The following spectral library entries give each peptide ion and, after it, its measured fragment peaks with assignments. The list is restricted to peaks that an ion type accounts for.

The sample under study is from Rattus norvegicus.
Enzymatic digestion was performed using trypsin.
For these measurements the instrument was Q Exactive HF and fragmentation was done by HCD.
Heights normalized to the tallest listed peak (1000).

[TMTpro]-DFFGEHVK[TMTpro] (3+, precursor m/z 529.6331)
900.443; 449 (b5)
872.448; 217 (a5)
771.400; 359 (b4)
714.380; 199 (b3)
687.448; 81 (y3)
686.384; 103 (a3)
567.310; 474 (b2)
550.389; 503 (y2)
539.316; 107 (a2)
519.254; 70 (b6++)
471.199; 41 (internal-FGEH)
451.320; 1000 (y1)
423.199; 29 (internal-GEHV)
420.242; 538 (b1)
344.228; 77 (y3++)
324.130; 125 (internal-GEH)
306.119; 53 (internal-GEH-H2O)
305.215; 245 (tag ion)
267.109; 78 (internal-EH)
249.098; 80 (internal-EH-H2O)
237.135; 142 (internal-HV)
209.140; 280 (internal-HV-CO)
187.072; 40 (internal-GE)
120.081; 581 (Imm-F)
Confidence: 0.99

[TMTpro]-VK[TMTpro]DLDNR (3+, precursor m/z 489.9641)
590.366; 33 (b5++)
548.336; 21 (internal-K[TMTpro]D)
517.273; 203 (y4)
500.246; 24 (y4-NH3)
476.309; 73 (b3++)
404.283; 83 (b1)
376.288; 50 (a1)
305.214; 198 (tag ion)
289.162; 1000 (y2)
272.135; 309 (y2-NH3)
271.151; 23 (y2-H2O)
175.119; 354 (y1)
158.092; 106 (y1-NH3)
157.109; 25 (y1-H2O)
Confidence: 0.90